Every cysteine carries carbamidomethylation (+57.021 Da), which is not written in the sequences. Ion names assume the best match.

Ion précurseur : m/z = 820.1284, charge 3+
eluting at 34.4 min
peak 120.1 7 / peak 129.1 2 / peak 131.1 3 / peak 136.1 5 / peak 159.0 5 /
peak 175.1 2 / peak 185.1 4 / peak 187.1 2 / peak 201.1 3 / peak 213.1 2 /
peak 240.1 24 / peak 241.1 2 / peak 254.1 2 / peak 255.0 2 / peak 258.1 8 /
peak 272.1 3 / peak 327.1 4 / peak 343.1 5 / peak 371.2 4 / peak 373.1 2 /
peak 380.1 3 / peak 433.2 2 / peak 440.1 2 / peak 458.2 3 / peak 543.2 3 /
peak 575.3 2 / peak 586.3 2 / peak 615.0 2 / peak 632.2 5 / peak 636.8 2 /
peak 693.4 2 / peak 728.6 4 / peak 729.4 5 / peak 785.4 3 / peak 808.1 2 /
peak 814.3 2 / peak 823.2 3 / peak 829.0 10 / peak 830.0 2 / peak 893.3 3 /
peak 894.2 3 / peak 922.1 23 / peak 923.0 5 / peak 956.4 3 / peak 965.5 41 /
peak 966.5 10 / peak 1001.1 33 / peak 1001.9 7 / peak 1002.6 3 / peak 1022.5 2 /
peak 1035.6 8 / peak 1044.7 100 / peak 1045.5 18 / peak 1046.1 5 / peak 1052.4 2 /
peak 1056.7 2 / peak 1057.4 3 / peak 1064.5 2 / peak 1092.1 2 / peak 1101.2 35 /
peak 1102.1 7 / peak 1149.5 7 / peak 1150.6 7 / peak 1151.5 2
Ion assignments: imm F (120.1); a2 (131.1); b2 (159.0); y1 (175.1); b3-H2O (240.1); b3 (258.1); y2 (272.1); b4 (371.2); b5 (458.2); y11²⁺ (693.4); y14²⁺ (829.0); y17²⁺ (965.5); y18²⁺ (1001.1); b11 (1002.6); y19-H2O²⁺ (1035.6); y19²⁺ (1044.7); y20²⁺ (1101.2)
Interpretation: ASVISASGESIAIFREIQILTPR
Conf.: 0.99
Calculated monoisotopic mass: 2457.3591 Da
Intensity explained: 60%
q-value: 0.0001
Observed mass: 2457.363 Da

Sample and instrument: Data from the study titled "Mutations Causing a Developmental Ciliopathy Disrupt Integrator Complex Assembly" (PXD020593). The study covers Drosophila melanogaster and Homo sapiens. The sample: strain: S2. Digestion: trypsin. The spectra were recorded on Orbitrap Fusion. Low-resolution MS/MS; allow 0.5 m/z on fragment masses.